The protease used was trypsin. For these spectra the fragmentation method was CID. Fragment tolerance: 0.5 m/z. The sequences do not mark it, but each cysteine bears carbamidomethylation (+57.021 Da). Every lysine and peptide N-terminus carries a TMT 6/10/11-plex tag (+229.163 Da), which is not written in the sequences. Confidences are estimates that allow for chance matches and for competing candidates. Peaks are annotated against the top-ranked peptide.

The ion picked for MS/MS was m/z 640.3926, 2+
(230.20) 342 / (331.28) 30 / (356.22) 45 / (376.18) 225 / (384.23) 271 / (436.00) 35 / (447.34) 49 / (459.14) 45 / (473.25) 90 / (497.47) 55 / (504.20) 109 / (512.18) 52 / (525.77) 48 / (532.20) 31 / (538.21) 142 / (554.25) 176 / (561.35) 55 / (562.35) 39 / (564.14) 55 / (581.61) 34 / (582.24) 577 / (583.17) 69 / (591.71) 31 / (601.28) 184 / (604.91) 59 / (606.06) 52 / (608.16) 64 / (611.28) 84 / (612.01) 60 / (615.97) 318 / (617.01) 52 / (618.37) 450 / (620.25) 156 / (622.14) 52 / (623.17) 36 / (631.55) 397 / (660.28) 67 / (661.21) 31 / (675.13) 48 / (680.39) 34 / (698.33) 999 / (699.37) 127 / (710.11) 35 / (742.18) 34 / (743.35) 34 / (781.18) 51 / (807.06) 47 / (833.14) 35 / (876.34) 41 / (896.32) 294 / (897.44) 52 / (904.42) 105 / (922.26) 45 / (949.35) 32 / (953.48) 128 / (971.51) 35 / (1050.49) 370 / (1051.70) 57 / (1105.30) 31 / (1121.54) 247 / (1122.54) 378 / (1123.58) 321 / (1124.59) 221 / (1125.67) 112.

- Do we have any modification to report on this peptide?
  None.

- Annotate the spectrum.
  y1+: 376.18
y2+: 447.34
y3+: 504.20
y4+: 601.28
y5+: 698.33
y7+: 896.32
y8+: 953.48
b2+: 384.23
b4+: 582.24
b8+: 904.42
a2+: 356.22
a4+: 554.25
precursor-H2O++: 631.55
b4+ 13C: 583.17
y5+ 13C: 699.37
y7+ 13C: 897.44

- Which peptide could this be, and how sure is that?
  PGPTPPGAK
Confidence: 99%